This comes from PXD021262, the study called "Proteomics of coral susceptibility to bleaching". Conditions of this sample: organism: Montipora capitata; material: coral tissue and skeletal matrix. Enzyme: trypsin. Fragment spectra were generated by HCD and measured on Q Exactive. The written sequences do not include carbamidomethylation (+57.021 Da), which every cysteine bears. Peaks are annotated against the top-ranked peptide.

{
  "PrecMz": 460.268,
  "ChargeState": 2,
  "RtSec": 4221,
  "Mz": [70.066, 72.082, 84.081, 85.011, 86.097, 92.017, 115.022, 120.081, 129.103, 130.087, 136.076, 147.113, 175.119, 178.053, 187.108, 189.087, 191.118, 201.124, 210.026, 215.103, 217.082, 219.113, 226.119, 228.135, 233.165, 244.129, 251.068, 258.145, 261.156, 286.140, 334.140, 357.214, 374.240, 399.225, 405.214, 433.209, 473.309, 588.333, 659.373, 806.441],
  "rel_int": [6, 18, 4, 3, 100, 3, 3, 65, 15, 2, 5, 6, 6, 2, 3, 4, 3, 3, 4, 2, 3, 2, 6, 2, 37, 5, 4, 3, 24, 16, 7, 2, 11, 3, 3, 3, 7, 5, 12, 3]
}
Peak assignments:
ion	m/z
immonium V	72.082
immonium K-NH3	84.081
immonium L/I	86.097
immonium F	120.081
y1-H2O	129.103
y1-NH3	130.087
y1	147.113
internal DV-CO	187.108
internal FA-CO	191.118
internal DV	215.103
internal FA	219.113
internal LN	228.135
a2	233.165
y2-NH3	244.129
b2	261.156
internal ADV	286.140
internal FAD	334.140
y3-NH3	357.214
y3	374.240
internal ADVL	399.225
internal FADV	433.209
y4	473.309
y5	588.333
b6	659.373
y7	806.441
Best hit: LFADVLNK
Confidence: very strong
PTMs: none | Calculated mass: 918.5175 Da | Bond coverage: 7 of 7 | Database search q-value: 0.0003 | Neutral mass: 918.521 Da | Residues whose order the peaks leave open: none